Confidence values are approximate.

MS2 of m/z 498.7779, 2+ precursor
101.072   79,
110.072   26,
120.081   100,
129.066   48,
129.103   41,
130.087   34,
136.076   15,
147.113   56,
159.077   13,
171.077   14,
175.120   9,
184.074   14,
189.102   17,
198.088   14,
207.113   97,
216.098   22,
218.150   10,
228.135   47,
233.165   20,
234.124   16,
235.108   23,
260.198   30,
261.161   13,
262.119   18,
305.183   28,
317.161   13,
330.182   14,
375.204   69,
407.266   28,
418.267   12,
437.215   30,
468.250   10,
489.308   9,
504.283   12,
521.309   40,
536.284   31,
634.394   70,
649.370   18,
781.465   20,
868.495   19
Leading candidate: GASFLNFLK
P(correct): 0.99
Theoretical neutral mass: 995.5440 Da; Error: -2.8 ppm; Matched intensity: 76%; Bond coverage: 7 of 8; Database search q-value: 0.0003; Protein match: Uncharacterized protein (NCU04732, Q7S6H3); Residues: 304-312; Species: Neurospora crassa
Identified fragments: a2 at 101.072; imm. F at 120.081; b2 at 129.066; y1-H2O at 129.103; y1-NH3 at 130.087; y1 at 147.113; int AS at 159.077; b3-H2O at 198.088; int SF-CO at 207.113; b3 at 216.098; int LN at 228.135; int NF-CO at 234.124; int SF at 235.108; y2 at 260.198; y4 2+ at 261.161; int NF at 262.119; int FLN at 375.204; y3 at 407.266; y4-NH3 at 504.283; y4 at 521.309; y5 at 634.394; y6 at 781.465; y7 at 868.495

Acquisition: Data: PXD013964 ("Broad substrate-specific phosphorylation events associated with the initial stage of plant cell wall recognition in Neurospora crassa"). Sample origin: Neurospora crassa. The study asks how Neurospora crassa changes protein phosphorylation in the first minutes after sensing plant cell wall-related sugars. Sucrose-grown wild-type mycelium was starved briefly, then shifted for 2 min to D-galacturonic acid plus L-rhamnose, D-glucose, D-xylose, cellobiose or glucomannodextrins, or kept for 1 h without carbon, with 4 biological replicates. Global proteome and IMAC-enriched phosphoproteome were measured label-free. Sample conditions: strain: FGSC 2489; genotype: wild type; medium: Vogel's salts, pre-grown on 2% sucrose; treatment: D-xylose; dose: 2 mM; time: 2 minute. Enzyme used for proteolysis: trypsin. Mass spectrometer: Q Exactive.